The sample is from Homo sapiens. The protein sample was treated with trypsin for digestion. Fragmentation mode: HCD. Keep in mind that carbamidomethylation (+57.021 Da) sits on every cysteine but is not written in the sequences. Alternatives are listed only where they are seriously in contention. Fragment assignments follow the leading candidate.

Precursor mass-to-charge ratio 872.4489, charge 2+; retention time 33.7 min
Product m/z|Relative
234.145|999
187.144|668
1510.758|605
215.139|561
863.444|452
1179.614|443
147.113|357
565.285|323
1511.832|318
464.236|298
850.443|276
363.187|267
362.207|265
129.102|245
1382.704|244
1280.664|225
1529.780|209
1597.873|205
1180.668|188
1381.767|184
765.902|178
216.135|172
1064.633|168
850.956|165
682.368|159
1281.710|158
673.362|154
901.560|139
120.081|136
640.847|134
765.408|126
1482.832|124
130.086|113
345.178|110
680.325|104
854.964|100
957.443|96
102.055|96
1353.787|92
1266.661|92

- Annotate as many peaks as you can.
  147.113 is y1; 234.145 is y2; 363.187 is y3; 464.236 is y4; 565.285 is y5; 1382.704 is y12; 1529.780 is y13; 215.139 is b2; 362.207 is b3; 1179.614 is b10; 1280.664 is b11; 1510.758 is b13; 129.102 is y1-H2O; 130.086 is y1-NH3; 216.135 is y2-H2O; 345.178 is y3-H2O; 187.144 is a2; 863.444 is p-H2O(2+); 102.055 is imm E; 120.081 is imm F

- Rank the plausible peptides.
  TLFVARVNYDTTESK
Chance of being right: 0.99

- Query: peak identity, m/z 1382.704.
  Peak m/z 1382.704 -> y12: the last 12 residues (VARVNYDTTESK), charge 1+.